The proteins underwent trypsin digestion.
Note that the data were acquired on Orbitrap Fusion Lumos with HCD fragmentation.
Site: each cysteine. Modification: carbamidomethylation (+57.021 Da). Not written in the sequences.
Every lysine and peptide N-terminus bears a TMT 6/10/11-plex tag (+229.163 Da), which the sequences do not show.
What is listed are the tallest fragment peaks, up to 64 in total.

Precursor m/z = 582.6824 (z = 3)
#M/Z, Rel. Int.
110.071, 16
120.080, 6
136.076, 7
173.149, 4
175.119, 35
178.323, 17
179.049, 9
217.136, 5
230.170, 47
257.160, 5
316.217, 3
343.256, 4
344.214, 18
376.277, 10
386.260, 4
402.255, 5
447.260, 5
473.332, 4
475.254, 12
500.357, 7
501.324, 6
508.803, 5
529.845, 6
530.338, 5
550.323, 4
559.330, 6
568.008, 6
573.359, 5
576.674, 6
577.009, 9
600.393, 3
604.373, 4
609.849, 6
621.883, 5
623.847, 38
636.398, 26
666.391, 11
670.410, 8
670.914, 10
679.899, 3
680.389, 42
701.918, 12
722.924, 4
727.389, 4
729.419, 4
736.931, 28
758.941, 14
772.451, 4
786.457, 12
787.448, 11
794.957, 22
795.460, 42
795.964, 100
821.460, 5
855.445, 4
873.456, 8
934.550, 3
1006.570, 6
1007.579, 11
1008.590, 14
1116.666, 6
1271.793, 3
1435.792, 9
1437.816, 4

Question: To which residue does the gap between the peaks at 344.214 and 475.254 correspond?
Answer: The gap amounts to 131.040; the matching residue is methionine (M) at residue mass 131.040.

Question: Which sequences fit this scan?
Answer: NMPSKTELIVR, 99%

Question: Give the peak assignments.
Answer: 175.119 is y1+; 500.357 is y4+; 1271.793 is y9+; 636.398 is y9++; 701.918 is y10++; 344.214 is b1+; 475.254 is b2+; 508.803 is b5++; 559.330 is b6++; 623.847 is b7++; 680.389 is b8++; 736.931 is b9++; 257.160 is y2-NH3+; 550.323 is b6-H2O++; 316.217 is a1+; 447.260 is a2+; 576.674 is prec-H2O+++; 577.009 is prec-NH3+++; 230.170 is cleaved tag

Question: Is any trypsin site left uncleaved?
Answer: The sequence shows 1: after K5.

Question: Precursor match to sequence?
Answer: The m/z calculates to 582.6831, so the error is -1.2 ppm.

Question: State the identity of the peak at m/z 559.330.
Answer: The peak at m/z 559.330 belongs to b6++, i.e. the first 6 residues (NMPSKT), charge 2+.